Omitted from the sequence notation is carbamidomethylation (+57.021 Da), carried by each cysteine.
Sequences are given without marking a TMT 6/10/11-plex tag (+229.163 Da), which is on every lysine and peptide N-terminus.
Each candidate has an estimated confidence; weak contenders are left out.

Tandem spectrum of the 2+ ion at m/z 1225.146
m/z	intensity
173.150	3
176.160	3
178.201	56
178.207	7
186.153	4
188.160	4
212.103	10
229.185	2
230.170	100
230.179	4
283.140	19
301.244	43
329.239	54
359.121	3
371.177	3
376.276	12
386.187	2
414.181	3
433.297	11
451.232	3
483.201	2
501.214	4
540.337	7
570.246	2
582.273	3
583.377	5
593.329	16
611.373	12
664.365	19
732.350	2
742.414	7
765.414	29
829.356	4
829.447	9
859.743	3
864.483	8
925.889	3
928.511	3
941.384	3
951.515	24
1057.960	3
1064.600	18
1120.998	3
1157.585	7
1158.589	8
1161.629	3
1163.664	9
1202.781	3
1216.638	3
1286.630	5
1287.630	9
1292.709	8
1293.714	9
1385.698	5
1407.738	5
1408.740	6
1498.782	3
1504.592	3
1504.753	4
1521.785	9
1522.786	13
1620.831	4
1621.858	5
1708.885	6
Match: VPNAMSVNDEVLSVTACGK
Match confidence: 0.99
Calculated monoisotopic mass: 2448.2758 Da
Bonds covered: 17 of 18
Protein match: Murinoglobulin-1 (Mug1, P28665)
Position in protein: 235-253
Residues the ladder does not order: P2-N3
What each peak is:
173.150	3	n/a
176.160	3	n/a
178.201	56	n/a
178.207	7	n/a
186.153	4	n/a
188.160	4	n/a
212.103	10	int. PN
229.185	2	n/a
230.170	100	whole tag
230.179	4	n/a
283.140	19	int. PNA
301.244	43	a1
329.239	54	b1
359.121	3	int. NDE
371.177	3	n/a
376.276	12	y1
386.187	2	n/a
414.181	3	int. PNAM
433.297	11	y2
451.232	3	n/a
483.201	2	n/a
501.214	4	int. PNAMS
540.337	7	b3
570.246	2	n/a
582.273	3	n/a
583.377	5	a4
593.329	16	y3
611.373	12	b4
664.365	19	y4
732.350	2	n/a
742.414	7	b5
765.414	29	y5
829.356	4	n/a
829.447	9	b6
859.743	3	n/a
864.483	8	y6
925.889	3	n/a
928.511	3	b7
941.384	3	n/a
951.515	24	y7
1057.960	3	n/a
1064.600	18	y8
1120.998	3	n/a
1157.585	7	b9
1158.589	8	b9 13C
1161.629	3	n/a
1163.664	9	y9
1202.781	3	n/a
1216.638	3	parent-17^2+
1286.630	5	b10
1287.630	9	n/a
1292.709	8	y10
1293.714	9	y10 13C
1385.698	5	b11
1407.738	5	y11
1408.740	6	y11 13C
1498.782	3	b12
1504.592	3	n/a
1504.753	4	y12-17
1521.785	9	y12
1522.786	13	y12 13C
1620.831	4	n/a
1621.858	5	n/a
1708.885	6	n/a

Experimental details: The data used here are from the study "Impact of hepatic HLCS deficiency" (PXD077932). The biological source of the sample is Mus musculus. Digestion: trypsin. The fragmentation method was HCD, and the measurements were made on Orbitrap Fusion Lumos.